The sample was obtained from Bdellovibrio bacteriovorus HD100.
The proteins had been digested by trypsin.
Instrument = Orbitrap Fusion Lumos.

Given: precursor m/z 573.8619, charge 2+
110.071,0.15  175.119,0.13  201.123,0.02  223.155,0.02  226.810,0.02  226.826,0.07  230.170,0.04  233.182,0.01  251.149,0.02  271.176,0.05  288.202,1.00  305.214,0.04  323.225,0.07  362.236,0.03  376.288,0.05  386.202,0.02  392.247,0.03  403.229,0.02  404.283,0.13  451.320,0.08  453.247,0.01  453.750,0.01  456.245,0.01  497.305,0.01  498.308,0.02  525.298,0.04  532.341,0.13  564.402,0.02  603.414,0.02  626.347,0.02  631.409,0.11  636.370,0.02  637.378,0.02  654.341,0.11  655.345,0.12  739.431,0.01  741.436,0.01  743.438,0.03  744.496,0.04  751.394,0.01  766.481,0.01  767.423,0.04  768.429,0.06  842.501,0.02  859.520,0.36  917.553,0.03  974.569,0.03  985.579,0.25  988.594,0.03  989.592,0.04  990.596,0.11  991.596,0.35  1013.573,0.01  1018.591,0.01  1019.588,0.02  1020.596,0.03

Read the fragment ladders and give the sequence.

For precursor m/z 573.8619 and charge 2+: neutral mass 1145.709 Da.

Reading from the C-terminal end, the y series starts at water plus a proton (19.018):
y1 175.119: +156.101 = R
y2 288.202: +113.083 = L/I
y3 403.229: +115.027 = D
y(n) 743.438: +340.209 = a gap (residues unknown)
From the last y ion to the whole peptide (MH+): 403.28 = V with the terminal +304.21

The b ladder begins at 1.007 (a proton) and is read from the N-terminus:
b1 404.283: +403.276 = V with the terminal +304.21
b2 532.341: +128.058 = Q
b3 631.409: +99.068 = V
b4 744.496: +113.087 = L/I
b5 859.520: +115.024 = D
MH+ less water exceeds the last b ion by 269.19, corresponding to a gap (could be L/I + R, in either order)

The matched peptide reads [+304.2071]-VQVIDIR and has a calculated mass of 1145.709 Da. The masses do not tell L from I, so that choice is not read from the ladders.

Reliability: 0.95
Annotation: 175.119: y1, 271.176: y2-NH3, 288.202: y2, 305.214: intact tag, 376.288: a1, 386.202: y3-NH3, 403.229: y3, 404.283: b1, 456.245: internal QVID, 498.308: y4-H2O, 532.341: b2, 603.414: a3, 631.409: b3, 743.438: y6, 744.496: b4, 842.501: b5-NH3, 859.520: b5